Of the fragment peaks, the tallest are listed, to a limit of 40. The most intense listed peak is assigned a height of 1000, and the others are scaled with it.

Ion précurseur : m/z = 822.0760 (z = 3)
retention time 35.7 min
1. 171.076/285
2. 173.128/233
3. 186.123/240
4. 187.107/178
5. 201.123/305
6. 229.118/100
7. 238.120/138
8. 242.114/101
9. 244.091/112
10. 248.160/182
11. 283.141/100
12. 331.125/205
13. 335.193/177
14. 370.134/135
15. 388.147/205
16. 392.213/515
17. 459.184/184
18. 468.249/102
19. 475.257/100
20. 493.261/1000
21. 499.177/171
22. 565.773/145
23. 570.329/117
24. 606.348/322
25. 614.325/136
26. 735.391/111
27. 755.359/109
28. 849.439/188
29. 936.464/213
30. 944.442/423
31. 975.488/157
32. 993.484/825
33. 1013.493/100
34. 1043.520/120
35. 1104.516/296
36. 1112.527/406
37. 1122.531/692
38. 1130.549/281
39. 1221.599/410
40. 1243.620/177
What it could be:
  GKTAQGAGSADVSLVEGSNEITGSTK, 0.99
Modifications: none
Formula: C100H170N30O42
Calculated mass: 2463.2089 Da
Intensity explained: 86%
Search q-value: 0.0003
Protein match: Matrix extracellular phosphoglycoprotein (Mepe, Q9ES02)
Residues: 242-267
Order not fixed by the main ion series: G1-K2, T3-A7, G8-D11, T25-K26
Peak identities: 493.261 = y5; 993.484 = y10; 1122.531 = y11; 392.213 = y4; 944.442 = b11; 1221.599 = y12; 1112.527 = b13-H2O; 606.348 = y6; 201.123 = int(SL); 1104.516 = y11-H2O; 1130.549 = b13; 186.123 = b2; 173.128 = int(SL-CO); 936.464 = y9; 331.125 = int(SNE); 388.147 = int(EGSN); 849.439 = y8; 248.160 = y2; 187.107 = int(VS); 335.193 = y3; 1243.620 = b14; 975.488 = y10-H2O; 565.773 = b13++; 614.325 = b7; 1043.520 = b12; 244.091 = int(NE); 735.391 = y7; 468.249 = b5-H2O; 475.257 = y5-H2O; 229.118 = int(VE)

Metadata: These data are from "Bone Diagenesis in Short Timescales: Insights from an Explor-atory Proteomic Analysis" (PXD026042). The biological source of the sample is Rattus rattus. Sample details: material: limb bone; extract: acid-insoluble guanidine hydrochloride extract. Proteolysis was carried out with trypsin. Acquisition instrument: Q Exactive HF.